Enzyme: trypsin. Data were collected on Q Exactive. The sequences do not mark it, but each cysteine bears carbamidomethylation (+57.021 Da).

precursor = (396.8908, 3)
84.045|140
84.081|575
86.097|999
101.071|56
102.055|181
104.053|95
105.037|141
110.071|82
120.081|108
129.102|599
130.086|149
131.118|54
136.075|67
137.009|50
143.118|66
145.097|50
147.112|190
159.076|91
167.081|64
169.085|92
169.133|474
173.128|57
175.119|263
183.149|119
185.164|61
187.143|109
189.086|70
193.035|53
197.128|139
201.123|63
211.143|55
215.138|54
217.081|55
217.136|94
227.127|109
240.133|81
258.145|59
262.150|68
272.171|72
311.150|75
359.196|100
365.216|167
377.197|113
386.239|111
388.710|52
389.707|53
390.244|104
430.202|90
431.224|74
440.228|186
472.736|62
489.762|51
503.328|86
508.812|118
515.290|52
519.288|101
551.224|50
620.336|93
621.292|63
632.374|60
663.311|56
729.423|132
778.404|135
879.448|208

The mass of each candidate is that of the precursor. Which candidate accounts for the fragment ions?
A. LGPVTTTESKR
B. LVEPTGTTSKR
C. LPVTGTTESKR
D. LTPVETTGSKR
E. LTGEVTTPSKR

The answer is LPVTGTTESKR, option C.

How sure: 0.99
Peak labels: immonium L/I at 86.10 | immonium K-NH3 at 84.08 | y1 at 175.12 | y8 at 879.45 | y8++ at 440.23 | immonium E at 102.06 | immonium E-H2O at 84.05 | y7 at 778.40 | a2 at 183.15 | y3 at 390.24 | y4 at 519.29 | y10+++ at 359.20 | y5 at 620.34 | int VTG-H2O at 240.13 | y8-H2O++ at 431.22 | int VTG at 258.15 | b2 at 211.14 | y7++ at 389.71 | y9++ at 489.76